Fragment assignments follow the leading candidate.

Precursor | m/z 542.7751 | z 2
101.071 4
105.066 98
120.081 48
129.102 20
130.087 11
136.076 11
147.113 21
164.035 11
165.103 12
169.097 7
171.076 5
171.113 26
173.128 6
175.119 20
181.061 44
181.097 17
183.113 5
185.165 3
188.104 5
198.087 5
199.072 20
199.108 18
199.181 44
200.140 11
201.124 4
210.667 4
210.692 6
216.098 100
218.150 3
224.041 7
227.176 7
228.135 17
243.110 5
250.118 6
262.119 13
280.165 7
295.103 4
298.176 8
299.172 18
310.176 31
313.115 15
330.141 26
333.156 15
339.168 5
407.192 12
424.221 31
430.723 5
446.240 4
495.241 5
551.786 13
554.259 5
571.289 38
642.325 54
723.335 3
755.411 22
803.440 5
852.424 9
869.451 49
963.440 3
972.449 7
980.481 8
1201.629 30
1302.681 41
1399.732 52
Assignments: b2 216.098; y5 642.325; y7 869.451; immonium F 120.081; y4 571.289; y3 424.221; y2 310.176; b3 330.141; y6 755.411; y1 147.113; y1-H2O 129.102; b2-NH3 199.072; NLA internal 299.172; NL internal 228.135; AFN internal 333.156; b3-NH3 313.115; FN internal 262.119; y3-NH3 407.192; NL-CO internal 200.140; y1-NH3 130.087; immonium Y 136.076; y7-NH3 852.424; y8-NH3 980.481; b2-H2O 198.087; a2 188.104; y4-NH3 554.259; QN internal 243.110; NLAF internal 446.240; immonium Q 101.071
First choice: SQNLAFNYK, high
Modified residues: none | Calculated monoisotopic mass: 1083.5349 Da | Measured neutral mass: 1083.536 Da

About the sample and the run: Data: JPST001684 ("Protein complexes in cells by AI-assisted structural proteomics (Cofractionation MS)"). Sample: Bacillus subtilis subsp. subtilis str. 168. Sample conditions: strain: 168. The digesting enzyme was trypsin. Spectra from Q Exactive.